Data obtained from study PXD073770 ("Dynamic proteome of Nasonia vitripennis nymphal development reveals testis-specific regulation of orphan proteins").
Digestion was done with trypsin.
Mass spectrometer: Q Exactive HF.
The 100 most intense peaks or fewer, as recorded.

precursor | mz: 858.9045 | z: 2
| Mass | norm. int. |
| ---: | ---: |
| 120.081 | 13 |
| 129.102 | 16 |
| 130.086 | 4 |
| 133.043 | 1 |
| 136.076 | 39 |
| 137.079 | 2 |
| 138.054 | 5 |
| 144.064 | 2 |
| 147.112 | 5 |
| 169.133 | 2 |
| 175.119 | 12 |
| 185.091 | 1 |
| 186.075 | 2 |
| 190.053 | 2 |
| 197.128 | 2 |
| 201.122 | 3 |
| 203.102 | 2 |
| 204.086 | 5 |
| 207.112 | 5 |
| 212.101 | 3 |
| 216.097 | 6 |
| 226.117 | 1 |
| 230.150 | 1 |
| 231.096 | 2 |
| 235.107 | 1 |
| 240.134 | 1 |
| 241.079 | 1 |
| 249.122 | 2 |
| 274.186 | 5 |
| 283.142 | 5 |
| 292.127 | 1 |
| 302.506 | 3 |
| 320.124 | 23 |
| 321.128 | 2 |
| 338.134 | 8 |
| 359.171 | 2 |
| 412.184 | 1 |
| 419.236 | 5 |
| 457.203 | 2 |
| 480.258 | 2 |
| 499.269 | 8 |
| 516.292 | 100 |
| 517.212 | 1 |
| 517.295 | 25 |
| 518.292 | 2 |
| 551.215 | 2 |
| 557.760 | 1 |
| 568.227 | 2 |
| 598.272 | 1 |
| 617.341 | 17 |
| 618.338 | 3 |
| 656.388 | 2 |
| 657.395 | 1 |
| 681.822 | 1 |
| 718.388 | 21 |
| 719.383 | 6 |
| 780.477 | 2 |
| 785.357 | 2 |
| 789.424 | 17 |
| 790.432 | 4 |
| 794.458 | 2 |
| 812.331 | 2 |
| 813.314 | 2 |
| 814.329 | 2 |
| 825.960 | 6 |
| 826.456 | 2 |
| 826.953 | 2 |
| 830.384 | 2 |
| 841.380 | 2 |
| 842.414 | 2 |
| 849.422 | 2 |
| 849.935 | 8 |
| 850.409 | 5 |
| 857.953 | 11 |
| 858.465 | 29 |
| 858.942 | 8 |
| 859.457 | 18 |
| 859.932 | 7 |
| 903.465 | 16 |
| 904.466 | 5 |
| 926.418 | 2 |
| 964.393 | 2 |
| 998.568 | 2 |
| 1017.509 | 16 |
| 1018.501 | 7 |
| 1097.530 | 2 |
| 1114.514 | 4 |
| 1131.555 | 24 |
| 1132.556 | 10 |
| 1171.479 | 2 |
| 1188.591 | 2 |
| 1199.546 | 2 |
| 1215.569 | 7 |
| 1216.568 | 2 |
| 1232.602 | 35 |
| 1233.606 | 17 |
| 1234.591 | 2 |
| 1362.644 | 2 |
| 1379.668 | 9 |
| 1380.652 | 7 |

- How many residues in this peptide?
  Length: 15 residues.

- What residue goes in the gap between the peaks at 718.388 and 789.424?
  Measured gap 71.036 versus residue mass 71.037: a match to alanine (A).

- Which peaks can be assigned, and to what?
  [(120.081, "imm(F)"), (136.076, "imm(Y)"), (137.079, "imm(Y) M+1"), (175.119, "y1"), (185.091, "int(TT-H2O)"), (203.102, "int(TT)"), (216.097, "int(TN)"), (249.122, "int(FT)"), (320.124, "b3-H2O"), (321.128, "b3-H2O M+1"), (338.134, "b3"), (412.184, "int(YFT)"), (419.236, "y3"), (499.269, "y4-NH3"), (516.292, "y4"), (517.295, "y4 M+1"), (617.341, "y5"), (681.822, "y12-NH3 2+"), (718.388, "y6"), (789.424, "y7"), (790.432, "y7 M+1"), (814.329, "b7"), (903.465, "y8"), (904.466, "y8 M+1"), (1017.509, "y9"), (1131.555, "y10"), (1132.556, "y10 M+1"), (1215.569, "y11-NH3"), (1216.568, "y11-NH3 M+1"), (1232.602, "y11"), (1233.606, "y11 M+1"), (1362.644, "y12-NH3"), (1379.668, "y12")]

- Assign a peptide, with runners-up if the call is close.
  SSYFTNNNATTPPFR [99%]

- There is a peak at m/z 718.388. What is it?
  Peak at m/z 718.388, assigned y6: the last 6 residues (TTPPFR), charge 1+.